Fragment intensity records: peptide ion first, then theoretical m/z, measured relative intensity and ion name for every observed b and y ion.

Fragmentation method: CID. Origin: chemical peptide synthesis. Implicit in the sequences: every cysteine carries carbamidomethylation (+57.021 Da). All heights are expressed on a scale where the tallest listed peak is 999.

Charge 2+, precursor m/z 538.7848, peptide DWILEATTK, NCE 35
BEGIN PEAKS
248.160|24 <y2>
275.148|11 <y5++>
302.114|649 <b2>
349.208|60 <y3>
388.232|13 <y7++>
415.198|411 <b3>
420.245|115 <y4>
481.271|14 <y8++>
528.282|142 <b4>
549.288|251 <y5>
657.324|88 <b5>
662.372|915 <y6>
728.361|67 <b6>
775.456|999 <y7>
829.409|42 <b7>
930.457|12 <b8>
END PEAKS

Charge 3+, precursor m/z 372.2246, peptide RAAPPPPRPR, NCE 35
BEGIN PEAKS
114.576|9 <b2++>
150.095|6 <b3++>
175.119|240 <y1>
198.621|208 <b4++>
228.146|20 <b2>
247.148|205 <b5++>
263.166|103 <y4++>
272.172|179 <y2>
299.183|999 <b3>
311.693|228 <y5++>
344.200|188 <b7++>
360.219|546 <y6++>
396.235|561 <b4>
408.746|601 <y7++>
422.251|255 <b8++>
428.273|95 <y3>
444.264|292 <y8++>
479.783|372 <y9++>
493.288|59 <b5>
525.326|402 <y4>
590.341|26 <b6>
622.378|261 <y5>
719.431|136 <y6>
816.484|25 <y7>
887.521|4 <y8>
END PEAKS

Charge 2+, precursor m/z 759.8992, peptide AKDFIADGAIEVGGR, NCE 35
BEGIN PEAKS
232.140|7 <y2>
289.162|85 <y3>
315.166|64 <b3>
351.201|1 <y7++>
381.195|1 <b7++>
388.230|180 <y4>
437.225|2 <y9++>
445.224|19 <b9++>
462.235|63 <b4>
517.273|178 <y5>
529.285|11 <y11++>
566.288|2 <b11++>
575.319|211 <b5>
615.822|1 <b12++>
630.357|194 <y6>
644.333|4 <b13++>
646.356|148 <b6>
660.333|3 <y13++>
701.394|85 <y7>
724.381|70 <y14++>
818.404|27 <b8>
873.442|463 <y9>
889.441|107 <b9>
944.480|999 <y10>
1002.525|139 <b10>
1057.564|302 <y11>
1131.568|92 <b11>
1204.632|158 <y12>
1230.636|102 <b12>
1287.658|17 <b13>
1319.659|269 <y13>
1344.679|9 <b14>
END PEAKS

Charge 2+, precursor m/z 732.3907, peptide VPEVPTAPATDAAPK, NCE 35
BEGIN PEAKS
244.166|31 <y2>
315.203|4 <y3>
326.171|210 <b3>
337.179|10 <y7++>
386.240|36 <y4>
421.224|1 <y9++>
425.239|201 <b4>
471.748|4 <y10++>
501.267|7 <y5>
520.275|67 <y11++>
522.292|9 <b5>
569.809|34 <y12++>
602.314|34 <y6>
623.340|25 <b6>
634.330|5 <y13++>
673.352|10 <y7>
682.856|145 <y14++>
694.377|54 <b7>
770.404|132 <y8>
791.430|1 <b8>
841.441|24 <y9>
862.467|11 <b9>
942.489|31 <y10>
963.515|5 <b10>
1039.542|999 <y11>
1078.542|37 <b11>
1138.610|36 <y12>
1149.579|3 <b12>
1220.616|42 <b13>
1267.653|26 <y13>
1317.668|13 <b14>
1364.706|1 <y14>
END PEAKS

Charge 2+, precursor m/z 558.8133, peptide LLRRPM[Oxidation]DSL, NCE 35
BEGIN PEAKS
219.134|7 <y2>
227.175|12 <b2>
270.192|3 <b4++>
318.719|1 <b5++>
334.161|4 <y3>
383.277|22 <b3>
392.237|33 <b6++>
445.729|11 <y7++>
449.750|999 <b7++>
481.196|6 <y4>
493.266|66 <b8++>
502.271|421 <y8++>
539.378|48 <b4>
578.249|41 <y5>
636.430|1 <b5>
734.350|17 <y6>
890.451|1 <y7>
898.493|2 <b7>
1003.535|11 <y8>
END PEAKS

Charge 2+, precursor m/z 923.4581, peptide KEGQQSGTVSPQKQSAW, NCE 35
BEGIN PEAKS
258.145|2 <b2>
276.134|6 <y2>
315.166|9 <b3>
363.166|14 <y3>
443.225|24 <b4>
458.230|8 <b9++>
466.235|8 <y8++>
491.225|44 <y4>
550.273|6 <b11++>
566.293|7 <y10++>
571.283|51 <b5>
614.302|7 <b12++>
619.320|181 <y5>
638.320|18 <y12++>
658.315|112 <b6>
678.349|45 <b13++>
702.349|10 <y13++>
715.337|48 <b7>
742.379|429 <b14++>
747.378|28 <y6>
766.379|22 <y14++>
785.895|315 <b15++>
794.889|108 <y15++>
816.385|99 <b8>
821.413|999 <b16++>
844.431|661 <y7>
859.411|77 <y16++>
915.453|324 <b9>
931.463|222 <y8>
1002.485|672 <b10>
1030.532|75 <y9>
1099.538|24 <b11>
1131.579|51 <y10>
1188.601|112 <y11>
1227.596|251 <b12>
1275.633|146 <y12>
1355.691|270 <b13>
1403.691|27 <y13>
1483.750|15 <b14>
1531.750|9 <y14>
1570.782|10 <b15>
1588.771|75 <y15>
1641.819|1 <b16>
1717.814|16 <y16>
END PEAKS

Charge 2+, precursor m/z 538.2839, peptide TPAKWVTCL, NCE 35
BEGIN PEAKS
199.108|93 <b2>
270.145|61 <b3>
292.133|267 <y2>
342.197|5 <b6++>
392.721|12 <b7++>
393.180|338 <y3>
398.240|100 <b4>
439.234|19 <y7++>
472.737|999 <b8++>
487.760|483 <y8++>
492.249|54 <y4>
584.319|31 <b5>
678.328|105 <y5>
683.388|413 <b6>
784.435|307 <b7>
806.423|93 <y6>
877.460|170 <y7>
944.466|96 <b8>
974.513|17 <y8>
END PEAKS

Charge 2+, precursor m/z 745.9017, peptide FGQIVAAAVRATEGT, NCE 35
BEGIN PEAKS
306.130|83 <y3>
333.156|206 <b3>
367.196|4 <y7++>
407.177|55 <y4>
438.233|3 <y9++>
446.240|176 <b4>
478.214|129 <y5>
507.298|32 <b10++>
523.285|5 <y11++>
542.817|55 <b11++>
545.308|343 <b5>
579.828|17 <y12++>
593.341|184 <b12++>
616.345|400 <b6>
634.315|777 <y6>
643.857|73 <y13++>
657.862|922 <b13++>
672.367|52 <y14++>
686.373|597 <b14++>
687.382|407 <b7>
733.384|447 <y7>
758.420|351 <b8>
804.421|614 <y8>
857.488|658 <b9>
875.458|645 <y9>
946.495|999 <y10>
1013.589|552 <b10>
1045.564|478 <y11>
1084.626|291 <b11>
1158.648|112 <y12>
1185.674|675 <b12>
1286.706|2 <y13>
1314.716|112 <b13>
1343.728|2 <y14>
1371.738|6 <b14>
END PEAKS

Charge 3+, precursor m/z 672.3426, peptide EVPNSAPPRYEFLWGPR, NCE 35
BEGIN PEAKS
229.118|22 <b2>
258.140|2 <y4++>
272.172|11 <y2>
326.171|4 <b3>
329.193|49 <y3>
388.216|5 <y6++>
440.214|4 <b4>
515.273|65 <y4>
527.246|14 <b5>
534.269|11 <y8++>
556.280|3 <b10++>
598.283|84 <b6>
612.320|22 <y9++>
620.801|17 <b11++>
628.357|37 <y5>
660.846|110 <y10++>
694.336|13 <b12++>
695.336|9 <b7>
709.372|999 <y11++>
744.891|129 <y12++>
750.878|34 <b13++>
775.425|29 <y6>
788.407|89 <y13++>
792.389|10 <b8>
845.428|42 <y14++>
872.428|12 <b15++>
893.955|676 <y15++>
904.468|6 <y7>
920.954|3 <b16++>
943.489|8 <y16++>
948.490|2 <b9>
1067.531|2 <y8>
1111.553|2 <b10>
1223.632|4 <y9>
1240.596|1 <b11>
END PEAKS

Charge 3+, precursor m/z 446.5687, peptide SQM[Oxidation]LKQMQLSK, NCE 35
BEGIN PEAKS
147.113|19 <y1>
174.118|1 <y3++>
216.098|126 <b2>
234.145|22 <y2>
238.147|3 <y4++>
302.660|20 <b5++>
303.668|19 <y5++>
347.229|60 <y3>
363.133|35 <b3>
366.689|21 <b6++>
367.697|40 <y6++>
431.744|119 <y7++>
432.209|119 <b7++>
475.287|66 <y4>
476.217|50 <b4>
488.286|177 <y8++>
496.239|28 <b8++>
552.781|27 <b9++>
561.804|999 <y9++>
596.297|22 <b10++>
604.312|42 <b5>
606.328|76 <y5>
625.833|42 <y10++>
732.371|23 <b6>
734.387|38 <y6>
862.482|2 <y7>
863.411|11 <b7>
975.566|1 <y8>
991.470|1 <b8>
END PEAKS

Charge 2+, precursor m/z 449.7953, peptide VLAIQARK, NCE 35
BEGIN PEAKS
147.113|27 <y1>
213.160|335 <b2>
251.658|16 <y4++>
284.197|260 <b3>
303.214|30 <y2>
308.200|61 <y5++>
343.719|859 <y6++>
374.251|160 <y3>
376.742|11 <b7++>
397.281|37 <b4>
400.261|458 <y7++>
502.310|444 <y4>
525.340|15 <b5>
596.377|4 <b6>
615.394|382 <y5>
686.431|999 <y6>
752.478|115 <b7>
799.515|30 <y7>
END PEAKS

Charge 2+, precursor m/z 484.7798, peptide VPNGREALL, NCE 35
BEGIN PEAKS
132.102|1 <y1>
197.128|21 <b2>
245.186|25 <y2>
301.187|1 <y5++>
311.171|5 <b3>
316.223|2 <y3>
327.172|3 <b6++>
362.690|26 <b7++>
368.193|4 <b4>
386.719|18 <y7++>
419.233|132 <b8++>
435.246|999 <y8++>
445.266|4 <y4>
524.294|6 <b5>
601.367|5 <y5>
653.337|8 <b6>
658.388|37 <y6>
724.374|41 <b7>
772.431|106 <y7>
837.458|59 <b8>
869.484|39 <y8>
END PEAKS